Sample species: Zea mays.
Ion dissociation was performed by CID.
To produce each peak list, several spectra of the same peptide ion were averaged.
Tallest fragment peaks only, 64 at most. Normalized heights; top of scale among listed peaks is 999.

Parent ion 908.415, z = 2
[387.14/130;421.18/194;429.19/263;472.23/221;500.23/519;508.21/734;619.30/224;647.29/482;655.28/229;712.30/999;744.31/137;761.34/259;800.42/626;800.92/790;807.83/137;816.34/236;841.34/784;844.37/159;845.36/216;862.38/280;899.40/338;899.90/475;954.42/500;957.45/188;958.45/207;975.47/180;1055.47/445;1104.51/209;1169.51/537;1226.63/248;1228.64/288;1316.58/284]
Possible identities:
  ALEDAFNTLEGFSC[Carbamidomethyl]NK | very strong
Monoisotopic mass: 1814.8145 Da
Peak labels: 421.18 y3, 429.19 b4, 472.23 a5, 500.23 b5, 508.21 y4, 619.30 a6, 647.29 b6, 655.28 y5, 712.30 y6, 744.31 b7-NH3, 761.34 b7, 807.83 y14-NH3^2+, 816.34 y14^2+, 841.34 y7, 844.37 b8-H2O, 845.36 b8-NH3, 862.38 b8, 899.40 parent-H2O^2+, 899.90 parent-NH3^2+, 954.42 y8, 957.45 b9-H2O, 958.45 b9-H2O isotope, 975.47 b9, 1055.47 y9, 1104.51 b10, 1169.51 y10, 1316.58 y11